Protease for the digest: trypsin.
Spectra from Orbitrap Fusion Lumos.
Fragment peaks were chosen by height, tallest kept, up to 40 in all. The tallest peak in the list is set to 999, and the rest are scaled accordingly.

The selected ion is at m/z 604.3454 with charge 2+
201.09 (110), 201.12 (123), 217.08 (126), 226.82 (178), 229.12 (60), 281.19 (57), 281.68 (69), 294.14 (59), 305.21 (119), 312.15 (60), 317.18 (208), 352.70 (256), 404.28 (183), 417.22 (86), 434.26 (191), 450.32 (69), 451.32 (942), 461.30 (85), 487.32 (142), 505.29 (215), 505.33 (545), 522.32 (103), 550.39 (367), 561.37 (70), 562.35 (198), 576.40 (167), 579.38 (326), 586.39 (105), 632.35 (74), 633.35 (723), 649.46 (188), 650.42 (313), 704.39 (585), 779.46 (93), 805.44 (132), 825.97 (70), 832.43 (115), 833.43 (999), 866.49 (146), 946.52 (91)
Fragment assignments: a2 (201.12); b2 (229.12); cleaved tag (305.21); y1 (451.32); y2 (550.39); y3 (649.46)
Rank 1: DLNSEVVK[TMTpro] - 98%
Molecular formula: C46[13C]7H91N11[15N]2O18 | Bonds covered: 4 of 7 | Protein: Disulfide interchange protein (Bd0789, Q6MPQ8) | Protein positions: 204-211 | Organism: Bdellovibrio bacteriovorus | Residues whose order the peaks leave open: D1-L2, N3-E5